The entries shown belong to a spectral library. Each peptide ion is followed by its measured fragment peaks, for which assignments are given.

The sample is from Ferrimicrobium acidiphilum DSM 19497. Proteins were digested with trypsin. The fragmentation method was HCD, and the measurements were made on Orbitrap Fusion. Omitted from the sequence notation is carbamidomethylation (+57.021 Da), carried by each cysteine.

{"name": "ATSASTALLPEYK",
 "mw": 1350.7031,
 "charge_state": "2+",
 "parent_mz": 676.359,
 "Mz": [145.097, 173.405, 226.023, 242.113, 310.177, 400.780, 410.667, 536.274, 540.470, 649.353, 762.435, 833.473, 934.527, 1021.563, 1092.592],
 "i": [17, 44, 15, 21, 19, 17, 20, 100, 16, 28, 24, 27, 28, 67, 18],
 "label": ["a2", "", "", "b3-H2O", "y2", "", "", "y4", "", "y5", "y6", "y7", "y8", "y9", "y10"]}
Match probability: 99%